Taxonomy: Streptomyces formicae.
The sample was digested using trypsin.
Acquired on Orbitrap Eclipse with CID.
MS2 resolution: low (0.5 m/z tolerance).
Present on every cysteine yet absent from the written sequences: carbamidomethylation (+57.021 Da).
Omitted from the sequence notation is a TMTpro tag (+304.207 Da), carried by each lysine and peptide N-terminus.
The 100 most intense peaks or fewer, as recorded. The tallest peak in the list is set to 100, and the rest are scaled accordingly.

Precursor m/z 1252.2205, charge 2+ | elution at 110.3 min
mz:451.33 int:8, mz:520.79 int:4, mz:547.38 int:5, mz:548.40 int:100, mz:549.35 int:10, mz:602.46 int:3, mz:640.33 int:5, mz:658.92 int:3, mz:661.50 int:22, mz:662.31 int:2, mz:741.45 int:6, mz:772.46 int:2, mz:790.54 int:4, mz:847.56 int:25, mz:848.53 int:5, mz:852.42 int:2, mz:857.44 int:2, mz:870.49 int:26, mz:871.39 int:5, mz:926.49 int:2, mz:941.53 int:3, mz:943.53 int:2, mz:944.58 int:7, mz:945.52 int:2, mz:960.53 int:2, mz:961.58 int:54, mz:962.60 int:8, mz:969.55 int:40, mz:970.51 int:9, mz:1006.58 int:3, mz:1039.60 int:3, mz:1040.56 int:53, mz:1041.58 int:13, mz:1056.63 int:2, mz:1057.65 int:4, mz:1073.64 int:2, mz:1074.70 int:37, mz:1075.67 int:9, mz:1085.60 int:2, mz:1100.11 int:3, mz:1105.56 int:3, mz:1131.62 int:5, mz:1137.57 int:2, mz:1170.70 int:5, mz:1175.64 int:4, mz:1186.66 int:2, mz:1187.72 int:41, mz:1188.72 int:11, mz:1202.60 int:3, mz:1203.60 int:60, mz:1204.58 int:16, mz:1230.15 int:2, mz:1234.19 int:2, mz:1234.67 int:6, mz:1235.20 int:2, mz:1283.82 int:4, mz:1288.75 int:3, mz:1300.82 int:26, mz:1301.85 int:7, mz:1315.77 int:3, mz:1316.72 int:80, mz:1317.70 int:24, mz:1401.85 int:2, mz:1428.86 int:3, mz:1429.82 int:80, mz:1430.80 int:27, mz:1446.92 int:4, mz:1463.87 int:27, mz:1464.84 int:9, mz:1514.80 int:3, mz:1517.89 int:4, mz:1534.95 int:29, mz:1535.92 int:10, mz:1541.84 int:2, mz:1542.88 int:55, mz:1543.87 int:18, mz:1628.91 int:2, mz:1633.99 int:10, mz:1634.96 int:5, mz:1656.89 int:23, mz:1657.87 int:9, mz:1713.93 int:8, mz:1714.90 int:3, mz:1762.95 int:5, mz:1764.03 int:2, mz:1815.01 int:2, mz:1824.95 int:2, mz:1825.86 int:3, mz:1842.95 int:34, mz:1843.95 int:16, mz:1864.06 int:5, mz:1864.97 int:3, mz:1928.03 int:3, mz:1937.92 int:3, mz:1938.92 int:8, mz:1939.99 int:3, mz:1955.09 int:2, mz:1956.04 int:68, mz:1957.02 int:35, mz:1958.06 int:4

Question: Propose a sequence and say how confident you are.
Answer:
* STFTEVAYLLINGELPK (99%)

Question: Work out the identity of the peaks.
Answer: 451.33 = y_1, 548.40 = y_2, 549.35 = y_2 13C, 640.33 = b_3, 661.50 = y_3, 662.31 = y_3 13C, 741.45 = b_4, 772.46 = y_4-18, 790.54 = y_4, 847.56 = y_5, 848.53 = y_5 13C, 852.42 = b_5-18, 870.49 = b_5, 871.39 = b_5 13C, 941.53 = a_6, 943.53 = y_6-18, 944.58 = y_6-17, 945.52 = y_6-17 13C, 961.58 = y_6, 962.60 = y_6 13C, 969.55 = b_6, 970.51 = b_6 13C, 1040.56 = b_7, 1041.58 = b_7 13C, 1057.65 = y_7-17, 1074.70 = y_7, 1075.67 = y_7 13C, 1170.70 = y_8-17, 1175.64 = a_8, 1187.72 = y_8, 1188.72 = y_8 13C, 1203.60 = b_8, 1204.58 = b_8 13C, 1283.82 = y_9-17, 1288.75 = a_9, 1300.82 = y_9, 1301.85 = y_9 13C, 1316.72 = b_9, 1317.70 = b_9 13C, 1429.82 = b_10, 1430.80 = b_10 13C, 1446.92 = y_10-17, 1463.87 = y_10, 1464.84 = y_10 13C, 1517.89 = y_11-17, 1534.95 = y_11, 1535.92 = y_11 13C, 1542.88 = b_11, 1543.87 = b_11 13C, 1628.91 = a_12, 1633.99 = y_12, 1634.96 = y_12 13C, 1656.89 = b_12, 1657.87 = b_12 13C, 1713.93 = b_13, 1714.90 = b_13 13C, 1762.95 = y_13, 1764.03 = y_13 13C, 1824.95 = b_14-18, 1842.95 = b_14, 1843.95 = b_14 13C, 1864.06 = y_14, 1864.97 = y_14 13C, 1956.04 = b_15, 1957.02 = b_15 13C

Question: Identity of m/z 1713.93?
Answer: m/z 1713.93 is identified as b_13, representing the first 13 residues (STFTEVAYLLING), charge 1+.

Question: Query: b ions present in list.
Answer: b3, b4, b5, b6, b7, b8, b9, b10, b11, b12, b13, b14 and b15.

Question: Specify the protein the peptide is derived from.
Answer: Citrate synthase (KY5_2891c, A0A291Q874), residues 84 to 100.

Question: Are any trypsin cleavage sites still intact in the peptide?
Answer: No.